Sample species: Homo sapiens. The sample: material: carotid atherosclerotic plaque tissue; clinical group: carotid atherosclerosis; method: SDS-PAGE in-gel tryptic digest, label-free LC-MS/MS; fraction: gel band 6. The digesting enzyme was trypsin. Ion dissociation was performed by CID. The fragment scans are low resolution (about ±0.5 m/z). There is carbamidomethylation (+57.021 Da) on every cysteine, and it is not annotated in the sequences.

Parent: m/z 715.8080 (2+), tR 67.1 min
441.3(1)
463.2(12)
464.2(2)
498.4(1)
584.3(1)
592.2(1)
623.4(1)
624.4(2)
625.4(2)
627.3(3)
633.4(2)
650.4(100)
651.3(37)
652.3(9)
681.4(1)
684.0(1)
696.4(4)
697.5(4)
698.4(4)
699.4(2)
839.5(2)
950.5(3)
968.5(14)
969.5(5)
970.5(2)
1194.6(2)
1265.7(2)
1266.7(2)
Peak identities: 463.2 [y4]; 681.4 [b6]; 968.5 [b9 +GTE]; 1265.7 [b12 +PEA]; 950.5 [b9-H2O]; 464.2 [y4 isotope]; 969.5 [b9 isotope]; 1266.7 [b12 isotope]
Sequence: VHVSEEGTEPEAM(+15.99)
Estimated confidence: 0.90
Not ruled out: n/a
Mods: oxidation on M13
Mass error: -1.2 ppm
Share of listed intensity explained: 19%
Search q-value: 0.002
Protein match: Gelsolin (GSN, P06396)
Stretches of unproven order: V1-E6, G7-E9, P10-A12